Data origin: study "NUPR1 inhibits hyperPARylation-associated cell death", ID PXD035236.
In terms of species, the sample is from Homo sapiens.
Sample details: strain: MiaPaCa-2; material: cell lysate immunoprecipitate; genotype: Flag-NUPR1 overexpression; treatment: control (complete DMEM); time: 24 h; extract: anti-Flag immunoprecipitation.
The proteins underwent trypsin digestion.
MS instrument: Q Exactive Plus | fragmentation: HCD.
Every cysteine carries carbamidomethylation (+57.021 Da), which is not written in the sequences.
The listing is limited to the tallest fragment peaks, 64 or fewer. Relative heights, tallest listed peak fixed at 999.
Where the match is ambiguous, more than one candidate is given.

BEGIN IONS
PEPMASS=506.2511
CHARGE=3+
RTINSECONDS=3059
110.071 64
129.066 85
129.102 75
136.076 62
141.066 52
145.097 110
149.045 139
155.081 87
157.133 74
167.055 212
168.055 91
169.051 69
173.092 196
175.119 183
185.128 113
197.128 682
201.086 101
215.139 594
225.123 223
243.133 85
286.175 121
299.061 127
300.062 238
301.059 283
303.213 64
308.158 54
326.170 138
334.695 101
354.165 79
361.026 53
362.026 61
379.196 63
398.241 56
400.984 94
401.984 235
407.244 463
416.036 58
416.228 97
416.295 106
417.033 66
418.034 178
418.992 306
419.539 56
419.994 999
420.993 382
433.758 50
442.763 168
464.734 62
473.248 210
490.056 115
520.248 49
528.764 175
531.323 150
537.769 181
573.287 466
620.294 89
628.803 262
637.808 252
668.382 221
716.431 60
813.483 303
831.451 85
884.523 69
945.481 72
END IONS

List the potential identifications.
1) ELEAENYHDIKR	firm, 99%

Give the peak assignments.
mz,ion
175.119,y1 +R
303.213,y2 +K
416.295,y3 +I
531.323,y4 +D
668.382,y5 +H
334.695,y5²⁺
831.451,y6 +Y
416.228,y6²⁺
945.481,y7 +N
473.248,y7²⁺
537.769,y8²⁺ +E
573.287,y9²⁺ +A
637.808,y10²⁺ +E
243.133,b2 +EL
464.734,y7-NH3²⁺
528.764,y8-H2O²⁺
628.803,y10-H2O²⁺
225.123,b2-H2O
354.165,b3-H2O
215.139,a2
110.071,imm H
136.076,imm Y

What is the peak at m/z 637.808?
m/z 637.808 is labelled y10²⁺, which refers to the last 10 residues (EAENYHDIKR), charge 2+.

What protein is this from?
Spectrin beta chain, non-erythrocytic 1 (SPTBN1, Q01082), residues 487 to 498.

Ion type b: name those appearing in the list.
b2.

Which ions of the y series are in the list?
y1, y2, y3, y4, y5, y6, y7, y8, y9 and y10.